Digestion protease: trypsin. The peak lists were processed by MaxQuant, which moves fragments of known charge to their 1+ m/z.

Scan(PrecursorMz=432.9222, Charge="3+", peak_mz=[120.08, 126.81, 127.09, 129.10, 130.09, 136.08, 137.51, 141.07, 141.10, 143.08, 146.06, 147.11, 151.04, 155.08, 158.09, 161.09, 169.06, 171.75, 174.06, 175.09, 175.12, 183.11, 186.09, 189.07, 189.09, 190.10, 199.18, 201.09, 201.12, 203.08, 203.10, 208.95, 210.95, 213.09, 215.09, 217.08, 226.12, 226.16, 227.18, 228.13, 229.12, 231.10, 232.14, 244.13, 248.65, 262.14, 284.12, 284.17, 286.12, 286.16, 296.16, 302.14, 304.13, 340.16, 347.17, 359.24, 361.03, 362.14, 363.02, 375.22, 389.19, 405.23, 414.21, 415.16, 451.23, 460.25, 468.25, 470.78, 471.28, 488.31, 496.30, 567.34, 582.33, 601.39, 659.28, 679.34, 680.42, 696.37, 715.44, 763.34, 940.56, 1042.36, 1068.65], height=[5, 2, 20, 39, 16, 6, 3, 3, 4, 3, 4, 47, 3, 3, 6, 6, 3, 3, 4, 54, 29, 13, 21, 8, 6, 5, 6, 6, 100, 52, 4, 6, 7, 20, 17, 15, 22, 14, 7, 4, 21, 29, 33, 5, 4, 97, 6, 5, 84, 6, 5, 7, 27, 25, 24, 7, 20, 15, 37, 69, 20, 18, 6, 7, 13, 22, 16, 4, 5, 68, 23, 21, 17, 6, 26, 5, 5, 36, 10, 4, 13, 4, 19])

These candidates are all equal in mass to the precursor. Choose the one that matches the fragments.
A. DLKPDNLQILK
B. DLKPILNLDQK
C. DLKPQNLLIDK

Result: C, DLKPQNLLIDK.

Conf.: 99%
Annotation: {"147.11": "y1+ +K", "262.14": "y2+ +D", "375.22": "y3+ +I", "488.31": "y4+ +L", "601.39": "y5+ +L", "715.44": "y6+ +N", "470.78": "y8++ +PQ", "1068.65": "y9+ +K", "229.12": "b2+ +DL", "582.33": "b5+ +KPQ", "696.37": "b6+ +N", "405.23": "b7++ +L", "129.10": "y1-H2O+", "130.09": "y1-NH3+", "244.13": "y2-H2O+", "471.28": "y4-NH3+", "679.34": "b6-NH3+", "201.12": "a2+", "340.16": "internal PQN", "468.25": "internal KPQN"}